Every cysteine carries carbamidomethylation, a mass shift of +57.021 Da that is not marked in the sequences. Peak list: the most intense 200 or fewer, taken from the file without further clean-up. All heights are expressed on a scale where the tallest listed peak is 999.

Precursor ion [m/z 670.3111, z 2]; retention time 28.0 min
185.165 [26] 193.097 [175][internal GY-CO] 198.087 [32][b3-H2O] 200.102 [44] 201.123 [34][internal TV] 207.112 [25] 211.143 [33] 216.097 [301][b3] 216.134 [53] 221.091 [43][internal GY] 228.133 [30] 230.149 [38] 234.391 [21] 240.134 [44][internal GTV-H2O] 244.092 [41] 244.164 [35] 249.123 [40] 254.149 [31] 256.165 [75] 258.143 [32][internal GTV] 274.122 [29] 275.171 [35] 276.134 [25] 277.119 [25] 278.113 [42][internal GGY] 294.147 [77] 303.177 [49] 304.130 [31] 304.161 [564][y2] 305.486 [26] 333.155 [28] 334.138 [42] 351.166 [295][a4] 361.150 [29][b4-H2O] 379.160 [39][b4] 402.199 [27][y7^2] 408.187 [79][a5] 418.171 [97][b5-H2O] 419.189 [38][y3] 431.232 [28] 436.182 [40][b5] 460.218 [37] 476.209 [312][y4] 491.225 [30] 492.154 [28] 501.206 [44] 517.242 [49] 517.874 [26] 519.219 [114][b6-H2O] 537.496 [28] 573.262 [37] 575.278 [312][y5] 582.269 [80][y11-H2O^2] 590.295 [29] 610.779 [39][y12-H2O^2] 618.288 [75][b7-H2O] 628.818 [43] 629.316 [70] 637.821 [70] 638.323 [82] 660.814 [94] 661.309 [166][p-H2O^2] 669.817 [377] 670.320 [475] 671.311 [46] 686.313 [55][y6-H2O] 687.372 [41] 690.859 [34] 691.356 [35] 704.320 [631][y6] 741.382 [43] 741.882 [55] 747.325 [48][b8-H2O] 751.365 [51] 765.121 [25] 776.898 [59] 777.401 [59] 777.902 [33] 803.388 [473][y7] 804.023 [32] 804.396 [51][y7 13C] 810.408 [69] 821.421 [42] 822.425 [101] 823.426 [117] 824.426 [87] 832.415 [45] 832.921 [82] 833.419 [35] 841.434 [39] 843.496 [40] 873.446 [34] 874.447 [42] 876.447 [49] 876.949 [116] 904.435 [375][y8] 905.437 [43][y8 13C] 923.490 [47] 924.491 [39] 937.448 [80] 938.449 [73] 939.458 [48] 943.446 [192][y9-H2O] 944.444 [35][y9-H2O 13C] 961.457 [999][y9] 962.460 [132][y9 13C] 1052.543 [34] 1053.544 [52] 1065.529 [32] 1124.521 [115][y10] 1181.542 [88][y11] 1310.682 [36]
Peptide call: TGGYGTVEVGDER 0.99
PTMs: none; Matched intensity: 59%; Bond coverage: 10 of 12; Source protein: Eukaryotic membrane protein family-domain-containing protein (CTHT_0039910, G0S8P9); Protein positions: 866-878; Neutral mass: 1338.608 Da; Order taken from the database: T1-G2, E12-R13
Probably co-isolated: AALAQATAEKELSYKEQR, 3+, precursor 669.69. Ions: 256.165 = b3; 303.177 = y2; 810.408 = y6; 923.490 = y7; 1052.543 = y8

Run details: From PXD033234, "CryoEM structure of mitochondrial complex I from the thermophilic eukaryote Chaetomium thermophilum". Species sampled: Thermochaetoides thermophila. Recorded for this sample: material: purified mitochondrial complex I. The enzyme used for digestion was trypsin. Which instrument and fragmentation? Orbitrap Fusion Lumos and HCD.